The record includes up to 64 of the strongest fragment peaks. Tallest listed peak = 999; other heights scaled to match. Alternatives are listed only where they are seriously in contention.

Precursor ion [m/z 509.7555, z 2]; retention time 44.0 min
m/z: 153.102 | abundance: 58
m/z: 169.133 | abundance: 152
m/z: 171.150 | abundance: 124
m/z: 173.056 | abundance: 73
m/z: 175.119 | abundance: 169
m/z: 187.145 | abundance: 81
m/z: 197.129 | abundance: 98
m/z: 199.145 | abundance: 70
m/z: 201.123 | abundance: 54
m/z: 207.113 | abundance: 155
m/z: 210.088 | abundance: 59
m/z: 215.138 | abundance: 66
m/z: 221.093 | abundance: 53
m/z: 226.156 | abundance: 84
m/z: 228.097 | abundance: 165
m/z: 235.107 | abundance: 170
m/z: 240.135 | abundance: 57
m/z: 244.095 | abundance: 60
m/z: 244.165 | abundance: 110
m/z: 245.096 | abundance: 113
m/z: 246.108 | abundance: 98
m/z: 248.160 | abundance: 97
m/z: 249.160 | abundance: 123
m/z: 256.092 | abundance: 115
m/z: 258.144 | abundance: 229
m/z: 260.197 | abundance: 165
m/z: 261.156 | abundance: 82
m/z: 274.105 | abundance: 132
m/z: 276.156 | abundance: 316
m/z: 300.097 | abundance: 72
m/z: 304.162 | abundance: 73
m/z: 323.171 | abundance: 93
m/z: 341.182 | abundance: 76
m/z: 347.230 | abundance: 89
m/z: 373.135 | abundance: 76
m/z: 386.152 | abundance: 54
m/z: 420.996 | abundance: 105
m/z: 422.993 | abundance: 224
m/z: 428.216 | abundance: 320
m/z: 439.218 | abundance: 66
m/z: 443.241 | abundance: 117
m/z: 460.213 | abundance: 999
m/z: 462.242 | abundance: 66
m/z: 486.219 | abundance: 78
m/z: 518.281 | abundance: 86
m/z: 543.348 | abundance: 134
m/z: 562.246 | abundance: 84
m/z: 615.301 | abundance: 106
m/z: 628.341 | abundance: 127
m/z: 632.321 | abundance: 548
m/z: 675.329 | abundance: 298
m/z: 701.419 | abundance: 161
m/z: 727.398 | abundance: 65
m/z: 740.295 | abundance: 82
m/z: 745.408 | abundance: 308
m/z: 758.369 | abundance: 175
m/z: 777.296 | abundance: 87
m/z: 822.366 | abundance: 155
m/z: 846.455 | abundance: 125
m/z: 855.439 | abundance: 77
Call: DGTINEELK (firm)
Modified residues: none
Elemental formula: C42H71N11O18
Precursor mass error: -1.4 ppm
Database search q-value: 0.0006
Protein: CRISPR type III-associated protein domain-containing protein (aq_380, O66701)
Residues: 84-92
Precursor neutral mass: 1017.496 Da
Ions assigned: y(5) 632.321, y(6) 745.408, y(2) 260.197, b(3) 274.105, y(7) 846.455, y(8)-H2O 2+ 443.241, b(3)-H2O 256.092, y(5)-NH3 615.301, a(3) 246.108, y(4) 518.281, internal INEE 486.219, internal NEE 373.135, b(2) 173.056, y(6)-H2O 727.398

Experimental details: Derived from Aquifex aeolicus. Conditions of this sample: strain: VF5; material: cells; medium: SME mineral medium with thiosulfate under H2/CO2; time: late exponential phase; extract: total protein extract (5% SDS), S-Trap digestion. Proteolysis: trypsin. Instrument and fragmentation method: Q Exactive, HCD.